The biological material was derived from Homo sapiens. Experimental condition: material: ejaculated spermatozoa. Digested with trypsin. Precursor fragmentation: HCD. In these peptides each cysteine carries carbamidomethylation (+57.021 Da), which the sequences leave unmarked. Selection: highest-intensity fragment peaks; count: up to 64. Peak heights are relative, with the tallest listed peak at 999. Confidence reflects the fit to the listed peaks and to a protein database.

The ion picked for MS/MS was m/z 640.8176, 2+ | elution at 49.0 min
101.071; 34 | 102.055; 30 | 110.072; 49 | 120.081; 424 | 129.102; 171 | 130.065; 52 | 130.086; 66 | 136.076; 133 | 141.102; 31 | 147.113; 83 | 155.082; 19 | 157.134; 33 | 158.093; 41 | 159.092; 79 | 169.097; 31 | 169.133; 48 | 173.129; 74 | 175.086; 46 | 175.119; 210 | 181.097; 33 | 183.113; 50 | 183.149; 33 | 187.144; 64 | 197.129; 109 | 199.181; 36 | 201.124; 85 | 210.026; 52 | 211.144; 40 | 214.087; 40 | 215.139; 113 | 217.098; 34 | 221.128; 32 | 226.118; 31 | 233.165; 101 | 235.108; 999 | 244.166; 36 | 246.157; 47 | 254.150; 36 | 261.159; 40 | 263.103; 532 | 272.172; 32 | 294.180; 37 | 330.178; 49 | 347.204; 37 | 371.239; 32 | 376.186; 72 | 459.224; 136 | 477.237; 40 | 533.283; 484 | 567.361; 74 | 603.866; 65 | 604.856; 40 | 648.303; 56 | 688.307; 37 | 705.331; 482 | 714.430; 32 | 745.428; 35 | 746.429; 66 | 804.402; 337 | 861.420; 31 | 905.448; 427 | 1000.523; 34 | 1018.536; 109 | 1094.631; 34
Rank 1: N[Deamidated]FLTVGDWTAR (0.99)
Chemical formula: C58H85N15O18 | Calculated mass: 1279.6197 Da | Precursor mass error: +0.7 ppm | Intensity explained: 76% | Bond coverage: 9 of 10 | Protein: Dynein axonemal intermediate chain 2 (DNAI2, Q9GZS0) | Protein's organism: Homo sapiens | Precursor neutral mass: 1279.621 Da | Residues whose order the peaks leave open: N1-F2
Ions assigned:
  120.081 Imm-F
  158.093 y(1)-NH3
  159.092 Imm-W
  173.129 TV-CO internal
  175.119 y(1)
  183.113 TV-H2O internal
  187.144 LT-CO internal
  197.129 LT-H2O internal
  201.124 TV internal
  215.139 LT internal
  233.165 FL-CO internal
  235.108 a(2)
  246.157 y(2)
  261.159 FL internal
  263.103 b(2)
  330.178 y(3)-NH3
  347.204 y(3)
  376.186 b(3)
  459.224 b(4)-H2O
  477.237 b(4)
  533.283 y(4)
  648.303 y(5)
  688.307 y(6)-NH3
  705.331 y(6)
  804.402 y(7)
  905.448 y(8)
  1000.523 y(9)-H2O
  1018.536 y(9)